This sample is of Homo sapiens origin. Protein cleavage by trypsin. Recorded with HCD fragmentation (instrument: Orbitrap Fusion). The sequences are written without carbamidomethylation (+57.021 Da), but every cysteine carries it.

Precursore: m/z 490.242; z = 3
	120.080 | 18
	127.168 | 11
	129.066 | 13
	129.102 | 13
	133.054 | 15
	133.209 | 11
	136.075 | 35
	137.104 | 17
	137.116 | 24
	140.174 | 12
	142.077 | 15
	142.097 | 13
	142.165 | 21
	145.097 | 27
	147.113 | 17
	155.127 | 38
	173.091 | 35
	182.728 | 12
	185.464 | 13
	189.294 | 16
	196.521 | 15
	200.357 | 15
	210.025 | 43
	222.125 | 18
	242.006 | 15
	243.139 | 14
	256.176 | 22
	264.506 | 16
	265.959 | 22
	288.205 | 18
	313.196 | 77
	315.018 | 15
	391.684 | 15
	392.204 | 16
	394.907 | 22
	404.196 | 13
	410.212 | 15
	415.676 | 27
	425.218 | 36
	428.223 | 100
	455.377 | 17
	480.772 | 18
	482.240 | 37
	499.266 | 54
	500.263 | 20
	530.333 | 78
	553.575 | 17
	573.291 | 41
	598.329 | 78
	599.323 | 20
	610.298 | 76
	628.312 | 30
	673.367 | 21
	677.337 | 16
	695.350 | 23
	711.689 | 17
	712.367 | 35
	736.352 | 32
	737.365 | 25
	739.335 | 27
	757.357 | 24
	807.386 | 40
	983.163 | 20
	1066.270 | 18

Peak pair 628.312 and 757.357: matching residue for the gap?
For a gap of 129.045, the match is glutamate (E), with residue mass 129.043.

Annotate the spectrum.
m/z 120.08: imm. F
m/z 137.12: y1-H2O
m/z 155.13: y1
m/z 256.18: y2
m/z 313.20: y3
m/z 410.21: y4-H2O
m/z 425.22: b3-H2O
m/z 428.22: y4
m/z 482.24: b4-H2O
m/z 499.27: internal FR(+10.01)GQ
m/z 598.33: y6
m/z 610.30: b5-H2O
m/z 628.31: b5
m/z 695.35: y7-NH3
m/z 712.37: y7
m/z 739.34: b6-H2O
m/z 757.36: b6

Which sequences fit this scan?
EFR(+10.01)GQENGLDGTK(+8.01)
P(correct): 99%
Other contenders: none close

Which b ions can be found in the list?
b5 and b6.

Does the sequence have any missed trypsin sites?
The peptide contains none.

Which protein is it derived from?
Ubiquitin-associated protein 2-like (UBAP2L, Q14157), residues 149 to 161.